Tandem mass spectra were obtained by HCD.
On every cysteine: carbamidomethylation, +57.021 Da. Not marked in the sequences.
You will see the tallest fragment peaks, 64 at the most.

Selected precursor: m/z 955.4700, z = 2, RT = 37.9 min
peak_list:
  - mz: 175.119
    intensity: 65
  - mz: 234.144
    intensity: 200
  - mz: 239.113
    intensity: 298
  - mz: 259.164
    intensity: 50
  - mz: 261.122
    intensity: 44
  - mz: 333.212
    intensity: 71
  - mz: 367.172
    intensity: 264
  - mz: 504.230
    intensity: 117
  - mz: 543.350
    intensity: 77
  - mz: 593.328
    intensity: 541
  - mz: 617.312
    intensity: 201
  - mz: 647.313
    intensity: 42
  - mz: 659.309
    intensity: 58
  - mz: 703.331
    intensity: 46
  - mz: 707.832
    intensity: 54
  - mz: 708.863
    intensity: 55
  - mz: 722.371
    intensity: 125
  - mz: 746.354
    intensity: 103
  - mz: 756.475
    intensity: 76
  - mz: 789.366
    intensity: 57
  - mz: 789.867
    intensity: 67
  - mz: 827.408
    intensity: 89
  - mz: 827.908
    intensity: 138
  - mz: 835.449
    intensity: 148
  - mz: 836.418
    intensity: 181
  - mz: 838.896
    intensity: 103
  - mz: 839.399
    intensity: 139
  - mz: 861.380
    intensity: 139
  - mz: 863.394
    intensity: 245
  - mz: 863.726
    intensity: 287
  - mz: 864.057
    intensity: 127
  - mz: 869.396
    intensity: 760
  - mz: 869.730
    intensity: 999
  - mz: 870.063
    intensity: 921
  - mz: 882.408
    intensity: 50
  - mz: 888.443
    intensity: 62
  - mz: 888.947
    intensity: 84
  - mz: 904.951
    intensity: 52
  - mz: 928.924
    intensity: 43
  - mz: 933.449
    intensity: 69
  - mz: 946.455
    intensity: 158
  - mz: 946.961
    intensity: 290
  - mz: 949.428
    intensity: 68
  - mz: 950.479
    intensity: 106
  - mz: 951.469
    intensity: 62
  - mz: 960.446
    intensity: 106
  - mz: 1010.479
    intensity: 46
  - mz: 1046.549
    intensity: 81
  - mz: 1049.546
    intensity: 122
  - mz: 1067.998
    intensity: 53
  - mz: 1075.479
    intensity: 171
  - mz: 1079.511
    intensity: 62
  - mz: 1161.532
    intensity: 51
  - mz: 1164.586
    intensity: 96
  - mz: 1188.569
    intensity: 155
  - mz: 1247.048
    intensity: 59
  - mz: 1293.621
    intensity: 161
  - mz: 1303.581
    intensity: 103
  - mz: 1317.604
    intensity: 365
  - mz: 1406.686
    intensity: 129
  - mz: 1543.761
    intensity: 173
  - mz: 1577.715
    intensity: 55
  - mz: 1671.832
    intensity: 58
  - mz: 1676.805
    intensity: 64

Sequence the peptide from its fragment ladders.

In neutral form, the 2+ precursor at m/z 955.4700 has a mass of 1908.925 Da.

y series (read from the C-terminus; start 19.018, water plus a proton):
y2 234.144: +215.126 = possibly K + S (order not shown)
y3 333.212: +99.068 = V
y5 593.328: +260.116 = possibly L/I + M(+15.99), or P + Y (order not shown)
y6 722.371: +129.043 = E
y7 835.449: +113.078 = L/I
y8 950.479: +115.030 = D
y9 1049.546: +99.067 = V
y10 1164.586: +115.040 = D
y11 1293.621: +129.035 = possibly E
y12 1406.686: +113.065 = L/I
y13 1543.761: +137.075 = H
y14 1671.832: +128.071 = Q
Last y -> MH+ (whole peptide): 238.10 = possibly H + T (order not shown)

b ladder, starting at 1.007 for a proton, read from the N-terminus:
b2 239.113: +238.106 = possibly H + T (order not shown)
b3 367.172: +128.059 = Q
b4 504.230: +137.058 = H
b5 617.312: +113.082 = L/I
b6 746.354: +129.042 = possibly E
b7 861.380: +115.026 = D
b8 960.446: +99.066 = V
b9 1075.479: +115.033 = D
b10 1188.569: +113.090 = L/I
b11 1317.604: +129.035 = E
b13 1577.715: +260.111 = possibly L/I + M(+15.99), or P + Y (order not shown)
MH+ minus water minus the last b ion: 314.21 = a gap (residues unknown)

From these steps alone: [238.106 Da]QHL[129.042 Da]DVDLE[260.111 Da]V[215.126 Da]. I and L are not distinguished.

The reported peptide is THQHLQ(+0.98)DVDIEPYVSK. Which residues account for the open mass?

Gap 238.106 -> TH (238.107)
Gap 129.042 -> Q(+0.98) (129.043)
Gap 260.111 -> PY (260.116)
Gap 215.126 -> SK (215.127)
The peptide's calculated mass is 1908.922 Da.

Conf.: 99%
Peaks accounted for:
234.14,y2
239.11,b2
261.12,PY internal
333.21,y3
367.17,b3
504.23,b4
593.33,y5
617.31,b5
647.31,y11^2+
659.31,b11^2+
707.83,b12^2+
722.37,y6
746.35,b6
789.37,b13^2+
789.87,b13^2+ isotope
827.41,y14-H2O^2+
827.91,y14-NH3^2+
835.45,y7
836.42,y14^2+
838.90,b14^2+
839.40,b14^2+ isotope
861.38,b7
882.41,b15^2+
904.95,y15^2+
933.45,y8-NH3
946.46,precursor-H2O^2+
946.96,precursor-NH3^2+
950.48,y8
960.45,b8
1049.55,y9
1075.48,b9
1164.59,y10
1188.57,b10
1293.62,y11
1317.60,b11
1406.69,y12
1543.76,y13
1577.72,b13
1671.83,y14
1676.81,b14